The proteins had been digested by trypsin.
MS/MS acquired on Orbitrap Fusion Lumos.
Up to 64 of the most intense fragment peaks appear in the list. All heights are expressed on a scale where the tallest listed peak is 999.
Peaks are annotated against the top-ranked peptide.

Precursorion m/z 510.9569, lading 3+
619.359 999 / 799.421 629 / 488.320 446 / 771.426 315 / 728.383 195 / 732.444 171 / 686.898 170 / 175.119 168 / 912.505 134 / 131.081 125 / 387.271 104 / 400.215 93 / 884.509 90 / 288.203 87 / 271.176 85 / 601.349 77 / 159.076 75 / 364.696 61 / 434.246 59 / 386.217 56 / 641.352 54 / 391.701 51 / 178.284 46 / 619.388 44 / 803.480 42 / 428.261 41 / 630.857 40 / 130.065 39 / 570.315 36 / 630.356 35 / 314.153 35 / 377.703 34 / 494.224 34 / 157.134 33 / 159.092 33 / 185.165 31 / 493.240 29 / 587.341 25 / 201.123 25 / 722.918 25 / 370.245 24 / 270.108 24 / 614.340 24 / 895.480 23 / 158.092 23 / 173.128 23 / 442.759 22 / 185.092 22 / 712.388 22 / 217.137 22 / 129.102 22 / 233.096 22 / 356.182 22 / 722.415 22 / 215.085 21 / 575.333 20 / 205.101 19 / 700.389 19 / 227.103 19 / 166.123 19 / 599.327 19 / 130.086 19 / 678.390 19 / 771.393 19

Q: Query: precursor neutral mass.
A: 1529.849 Da, i.e. (m/z − 1.00728) × 3.

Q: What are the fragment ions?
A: 131.081 (a2), 158.092 (y1-NH3), 159.076 (b2), 159.092 (immonium W), 173.128 (TV-CO internal), 175.119 (y1), 201.123 (TV internal), 205.101 (MT-CO internal), 215.085 (MT-H2O internal), 233.096 (MT internal), 271.176 (y2-NH3), 288.203 (y2), 356.182 (b6-NH3²⁺), 364.696 (b6²⁺), 370.245 (y3-NH3), 387.271 (y3), 391.701 (b7-NH3²⁺), 400.215 (b7²⁺), 428.261 (b4), 488.320 (y4), 570.315 (IRWN internal), 601.349 (y5-H2O), 614.340 (b5), 619.359 (y5), 630.356 (y10²⁺), 630.857 (y10²⁺ M+1), 678.390 (y11-NH3²⁺), 686.898 (y11²⁺), 700.389 (a6), 722.415 (y12²⁺), 722.918 (y12²⁺ M+1), 728.383 (b6), 732.444 (y6), 771.426 (a7), 799.421 (b7), 803.480 (y7), 884.509 (a8), 895.480 (b8-NH3), 912.505 (b8)

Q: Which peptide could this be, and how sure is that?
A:
1) SAIRWNAIMTVLR | 99%